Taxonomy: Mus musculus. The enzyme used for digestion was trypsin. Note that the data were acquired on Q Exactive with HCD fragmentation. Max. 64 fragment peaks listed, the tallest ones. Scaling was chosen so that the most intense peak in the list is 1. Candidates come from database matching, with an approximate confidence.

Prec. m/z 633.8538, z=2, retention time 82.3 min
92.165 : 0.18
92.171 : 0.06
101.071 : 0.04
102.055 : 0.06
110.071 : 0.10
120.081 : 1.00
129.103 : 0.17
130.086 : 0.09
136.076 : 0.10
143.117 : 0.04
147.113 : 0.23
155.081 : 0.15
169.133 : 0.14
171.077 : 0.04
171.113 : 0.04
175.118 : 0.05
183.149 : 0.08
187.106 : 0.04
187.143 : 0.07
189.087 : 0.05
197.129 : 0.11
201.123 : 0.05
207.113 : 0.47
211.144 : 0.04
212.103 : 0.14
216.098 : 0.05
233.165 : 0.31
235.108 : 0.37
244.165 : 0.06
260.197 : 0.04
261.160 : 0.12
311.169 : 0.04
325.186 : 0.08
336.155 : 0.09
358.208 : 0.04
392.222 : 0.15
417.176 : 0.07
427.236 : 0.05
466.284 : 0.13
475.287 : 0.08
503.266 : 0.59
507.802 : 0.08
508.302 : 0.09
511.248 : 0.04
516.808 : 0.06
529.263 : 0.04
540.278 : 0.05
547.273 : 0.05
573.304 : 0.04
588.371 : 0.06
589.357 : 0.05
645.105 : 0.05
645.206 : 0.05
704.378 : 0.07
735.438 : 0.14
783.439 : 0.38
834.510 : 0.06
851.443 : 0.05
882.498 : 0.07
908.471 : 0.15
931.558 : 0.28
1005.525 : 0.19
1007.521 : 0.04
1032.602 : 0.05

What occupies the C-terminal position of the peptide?
K, that is, lysine.

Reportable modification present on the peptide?
No, none to report.

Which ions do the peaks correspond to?
120.081: imm. F
129.103: y_1-H2O
130.086: y_1-NH3
143.117: internal-LG-CO
147.113: y_1
169.133: internal-PV-CO
171.113: internal-LG
197.129: internal-PV
207.113: a_2
216.098: internal-GSA
233.165: internal-FL-CO
235.108: b_2
260.197: y_2
261.160: internal-FL
336.155: b_3
466.284: y_9(2+)
475.287: y_5
507.802: y_10-H2O(2+)
508.302: y_10-H2O(2+)+i
516.808: y_10(2+)
588.371: y_6
735.438: y_7
834.510: y_8
931.558: y_9
1007.521: b_10
1032.602: y_10

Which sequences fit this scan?
SFTPVFLGSALK - highly likely

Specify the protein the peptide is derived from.
Elongation factor G, mitochondrial (Gfm1, Q8K0D5), residues 292 to 303.

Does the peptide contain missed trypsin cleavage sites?
Zero missed sites.

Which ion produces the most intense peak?
The ion observed at m/z 120.081 is imm. F. It represents the immonium ion of phenylalanine.

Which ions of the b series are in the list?
b2, b3 and b10.